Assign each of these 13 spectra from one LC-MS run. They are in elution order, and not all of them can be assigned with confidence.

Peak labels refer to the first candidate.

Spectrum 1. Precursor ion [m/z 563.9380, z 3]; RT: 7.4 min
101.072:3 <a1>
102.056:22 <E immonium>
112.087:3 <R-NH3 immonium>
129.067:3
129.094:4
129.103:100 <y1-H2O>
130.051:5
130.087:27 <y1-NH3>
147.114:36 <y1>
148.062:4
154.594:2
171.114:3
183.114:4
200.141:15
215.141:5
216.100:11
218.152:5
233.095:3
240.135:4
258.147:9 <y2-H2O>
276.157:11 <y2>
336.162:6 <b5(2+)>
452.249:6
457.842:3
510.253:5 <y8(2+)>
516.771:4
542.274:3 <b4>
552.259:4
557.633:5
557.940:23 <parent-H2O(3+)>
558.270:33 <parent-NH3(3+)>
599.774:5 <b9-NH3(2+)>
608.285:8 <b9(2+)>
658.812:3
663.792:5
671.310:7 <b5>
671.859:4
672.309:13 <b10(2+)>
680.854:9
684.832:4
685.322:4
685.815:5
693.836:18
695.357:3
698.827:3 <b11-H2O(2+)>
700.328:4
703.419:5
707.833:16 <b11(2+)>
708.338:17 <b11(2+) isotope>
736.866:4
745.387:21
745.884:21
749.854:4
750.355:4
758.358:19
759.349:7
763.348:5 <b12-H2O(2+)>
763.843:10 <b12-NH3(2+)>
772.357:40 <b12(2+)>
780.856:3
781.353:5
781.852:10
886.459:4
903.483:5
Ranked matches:
- QREQEMQREQAEK 90%
Chemical formula: C66H112N24O26S | Precursor mass error: +1.3 ppm | Observed mass: 1688.792 Da

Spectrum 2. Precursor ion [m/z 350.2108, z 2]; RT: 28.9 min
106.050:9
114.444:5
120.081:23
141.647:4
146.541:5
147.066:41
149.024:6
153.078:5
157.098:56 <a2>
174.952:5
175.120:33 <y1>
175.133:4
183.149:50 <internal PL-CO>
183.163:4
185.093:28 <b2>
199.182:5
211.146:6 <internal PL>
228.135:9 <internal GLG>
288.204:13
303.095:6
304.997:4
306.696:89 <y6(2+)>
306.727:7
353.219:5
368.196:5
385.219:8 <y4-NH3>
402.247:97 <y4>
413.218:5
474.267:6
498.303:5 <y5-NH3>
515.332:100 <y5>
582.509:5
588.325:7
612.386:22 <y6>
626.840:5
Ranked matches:
- SPLGLGR 75%
- something else 25%
Observed mass: 698.407 Da

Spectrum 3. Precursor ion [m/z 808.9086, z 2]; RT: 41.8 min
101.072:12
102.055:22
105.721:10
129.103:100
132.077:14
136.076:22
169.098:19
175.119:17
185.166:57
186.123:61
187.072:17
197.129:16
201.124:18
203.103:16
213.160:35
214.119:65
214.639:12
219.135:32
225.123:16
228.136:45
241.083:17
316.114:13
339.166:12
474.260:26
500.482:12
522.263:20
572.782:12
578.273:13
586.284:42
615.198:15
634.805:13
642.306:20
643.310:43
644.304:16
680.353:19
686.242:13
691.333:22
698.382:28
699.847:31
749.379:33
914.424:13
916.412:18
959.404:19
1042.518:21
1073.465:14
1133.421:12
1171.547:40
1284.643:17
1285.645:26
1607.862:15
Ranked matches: no reliable match
Observed mass: 1615.803 Da

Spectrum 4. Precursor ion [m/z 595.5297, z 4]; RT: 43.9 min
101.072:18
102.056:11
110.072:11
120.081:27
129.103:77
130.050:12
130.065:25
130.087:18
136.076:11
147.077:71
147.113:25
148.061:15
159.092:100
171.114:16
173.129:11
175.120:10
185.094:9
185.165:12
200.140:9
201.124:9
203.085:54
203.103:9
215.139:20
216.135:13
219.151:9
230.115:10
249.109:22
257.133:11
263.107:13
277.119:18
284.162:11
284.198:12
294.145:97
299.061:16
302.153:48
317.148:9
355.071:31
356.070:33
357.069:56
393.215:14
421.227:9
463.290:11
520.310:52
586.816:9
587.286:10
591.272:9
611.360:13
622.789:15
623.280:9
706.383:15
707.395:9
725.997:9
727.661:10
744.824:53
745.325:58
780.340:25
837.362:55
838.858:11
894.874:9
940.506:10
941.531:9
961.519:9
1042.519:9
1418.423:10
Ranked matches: none found
Observed mass: 2378.090 Da

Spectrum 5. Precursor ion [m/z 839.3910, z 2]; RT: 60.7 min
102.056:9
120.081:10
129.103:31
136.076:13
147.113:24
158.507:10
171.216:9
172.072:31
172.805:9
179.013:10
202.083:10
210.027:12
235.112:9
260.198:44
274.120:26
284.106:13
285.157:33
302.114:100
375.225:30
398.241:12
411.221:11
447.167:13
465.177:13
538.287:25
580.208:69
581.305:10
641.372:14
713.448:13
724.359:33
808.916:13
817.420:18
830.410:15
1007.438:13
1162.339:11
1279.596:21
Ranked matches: no reliable match
Observed mass: 1676.767 Da

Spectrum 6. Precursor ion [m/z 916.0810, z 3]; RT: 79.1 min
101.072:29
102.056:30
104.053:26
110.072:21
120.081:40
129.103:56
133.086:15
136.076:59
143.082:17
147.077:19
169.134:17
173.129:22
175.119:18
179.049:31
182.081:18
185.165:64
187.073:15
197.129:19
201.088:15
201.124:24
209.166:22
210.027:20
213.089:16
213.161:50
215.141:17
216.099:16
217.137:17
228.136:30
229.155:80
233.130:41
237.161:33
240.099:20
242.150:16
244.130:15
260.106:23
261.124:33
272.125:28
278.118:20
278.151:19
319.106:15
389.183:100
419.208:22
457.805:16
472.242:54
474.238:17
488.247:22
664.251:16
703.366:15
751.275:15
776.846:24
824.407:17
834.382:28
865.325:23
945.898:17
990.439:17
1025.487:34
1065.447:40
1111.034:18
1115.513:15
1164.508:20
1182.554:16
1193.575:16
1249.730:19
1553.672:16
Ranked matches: no reliable match
Observed mass: 2745.221 Da

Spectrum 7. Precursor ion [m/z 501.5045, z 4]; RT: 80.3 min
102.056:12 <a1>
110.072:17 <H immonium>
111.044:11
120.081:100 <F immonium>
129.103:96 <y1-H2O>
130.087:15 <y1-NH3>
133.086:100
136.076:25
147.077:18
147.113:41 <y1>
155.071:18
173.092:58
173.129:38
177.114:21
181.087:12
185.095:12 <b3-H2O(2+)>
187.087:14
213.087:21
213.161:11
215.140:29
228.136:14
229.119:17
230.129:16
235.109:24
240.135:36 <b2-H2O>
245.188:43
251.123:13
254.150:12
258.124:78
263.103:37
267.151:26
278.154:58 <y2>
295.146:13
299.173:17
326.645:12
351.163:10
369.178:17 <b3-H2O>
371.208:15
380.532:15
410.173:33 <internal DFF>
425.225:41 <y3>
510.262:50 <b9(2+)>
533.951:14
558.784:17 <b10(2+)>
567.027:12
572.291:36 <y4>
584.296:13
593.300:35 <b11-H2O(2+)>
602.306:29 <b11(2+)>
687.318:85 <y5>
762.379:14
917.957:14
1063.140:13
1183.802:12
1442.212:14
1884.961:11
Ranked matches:
- EKELGIHPDPSIDFFMK 99%
Chemical formula: C92H139N21O27S | Precursor mass error: +0.9 ppm | Observed mass: 2001.989 Da

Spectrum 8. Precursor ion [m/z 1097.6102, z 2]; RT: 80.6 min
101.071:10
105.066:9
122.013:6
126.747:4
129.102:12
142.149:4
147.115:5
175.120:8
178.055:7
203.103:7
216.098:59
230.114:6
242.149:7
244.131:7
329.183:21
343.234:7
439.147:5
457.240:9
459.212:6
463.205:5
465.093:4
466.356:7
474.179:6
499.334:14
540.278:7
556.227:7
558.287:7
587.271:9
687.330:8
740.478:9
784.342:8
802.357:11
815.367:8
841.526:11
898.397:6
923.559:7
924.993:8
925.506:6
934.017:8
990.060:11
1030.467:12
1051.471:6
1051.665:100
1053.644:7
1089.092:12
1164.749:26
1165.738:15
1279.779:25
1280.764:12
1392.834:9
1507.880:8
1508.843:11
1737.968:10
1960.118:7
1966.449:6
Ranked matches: unassigned
Observed mass: 2193.206 Da

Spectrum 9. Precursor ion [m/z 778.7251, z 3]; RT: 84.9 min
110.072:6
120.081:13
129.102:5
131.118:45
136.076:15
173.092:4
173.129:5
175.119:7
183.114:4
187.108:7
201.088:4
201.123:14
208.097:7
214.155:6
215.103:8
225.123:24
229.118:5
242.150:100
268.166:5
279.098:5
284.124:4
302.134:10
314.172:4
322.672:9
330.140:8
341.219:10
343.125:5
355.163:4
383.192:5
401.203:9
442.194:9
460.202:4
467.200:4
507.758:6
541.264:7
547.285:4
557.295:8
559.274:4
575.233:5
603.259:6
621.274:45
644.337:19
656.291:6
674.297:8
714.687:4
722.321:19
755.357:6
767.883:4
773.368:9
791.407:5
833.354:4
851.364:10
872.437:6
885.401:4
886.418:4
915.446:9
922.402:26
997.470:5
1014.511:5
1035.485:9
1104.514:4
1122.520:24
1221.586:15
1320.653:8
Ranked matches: unidentified
Observed mass: 2333.153 Da

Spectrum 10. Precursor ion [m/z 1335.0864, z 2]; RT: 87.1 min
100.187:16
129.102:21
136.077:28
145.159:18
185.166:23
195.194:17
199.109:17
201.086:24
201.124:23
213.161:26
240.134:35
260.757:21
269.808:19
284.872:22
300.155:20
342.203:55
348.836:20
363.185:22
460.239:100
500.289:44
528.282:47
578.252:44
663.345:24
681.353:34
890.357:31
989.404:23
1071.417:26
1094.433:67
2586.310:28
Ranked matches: no reliable match
Observed mass: 2668.158 Da

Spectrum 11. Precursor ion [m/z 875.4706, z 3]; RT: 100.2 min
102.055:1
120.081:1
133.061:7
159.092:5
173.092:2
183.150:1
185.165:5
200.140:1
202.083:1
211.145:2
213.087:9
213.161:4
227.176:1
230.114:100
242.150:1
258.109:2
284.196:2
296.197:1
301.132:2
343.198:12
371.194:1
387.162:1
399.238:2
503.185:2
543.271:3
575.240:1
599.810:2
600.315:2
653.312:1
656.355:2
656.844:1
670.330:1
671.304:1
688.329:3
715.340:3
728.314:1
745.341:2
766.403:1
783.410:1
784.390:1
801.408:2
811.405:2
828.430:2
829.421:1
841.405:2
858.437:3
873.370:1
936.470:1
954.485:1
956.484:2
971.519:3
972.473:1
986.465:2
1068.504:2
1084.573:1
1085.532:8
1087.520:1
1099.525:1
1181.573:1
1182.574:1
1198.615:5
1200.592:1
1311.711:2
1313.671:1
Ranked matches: none found
Observed mass: 2623.390 Da

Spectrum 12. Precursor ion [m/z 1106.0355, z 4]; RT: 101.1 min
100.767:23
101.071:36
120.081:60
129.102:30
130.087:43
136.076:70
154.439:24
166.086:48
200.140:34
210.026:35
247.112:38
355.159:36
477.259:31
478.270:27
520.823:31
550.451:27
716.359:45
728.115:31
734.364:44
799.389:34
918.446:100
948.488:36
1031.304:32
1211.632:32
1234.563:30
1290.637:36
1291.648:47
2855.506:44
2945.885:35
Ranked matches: unknown
Observed mass: 4420.113 Da

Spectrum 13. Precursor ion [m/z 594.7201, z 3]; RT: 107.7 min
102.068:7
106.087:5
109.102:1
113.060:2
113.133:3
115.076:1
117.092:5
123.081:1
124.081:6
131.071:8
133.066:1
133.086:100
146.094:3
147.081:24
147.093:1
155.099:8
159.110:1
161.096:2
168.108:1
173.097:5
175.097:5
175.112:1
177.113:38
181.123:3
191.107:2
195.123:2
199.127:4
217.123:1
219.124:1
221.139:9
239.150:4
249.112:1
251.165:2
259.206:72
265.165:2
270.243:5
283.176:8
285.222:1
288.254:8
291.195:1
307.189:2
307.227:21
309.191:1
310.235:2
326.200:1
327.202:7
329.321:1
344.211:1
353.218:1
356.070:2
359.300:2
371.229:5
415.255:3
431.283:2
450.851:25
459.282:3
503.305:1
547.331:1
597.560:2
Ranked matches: unidentified
Observed mass: 1781.138 Da

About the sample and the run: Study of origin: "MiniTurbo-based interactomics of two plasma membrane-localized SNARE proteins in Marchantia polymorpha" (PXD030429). This one is from Marchantia polymorpha. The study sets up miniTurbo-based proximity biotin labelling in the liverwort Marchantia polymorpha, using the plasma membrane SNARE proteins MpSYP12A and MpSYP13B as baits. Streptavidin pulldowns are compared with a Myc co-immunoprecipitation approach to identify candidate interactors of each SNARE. Cleaved with trypsin. MS instrument: Q Exactive | fragmentation: HCD.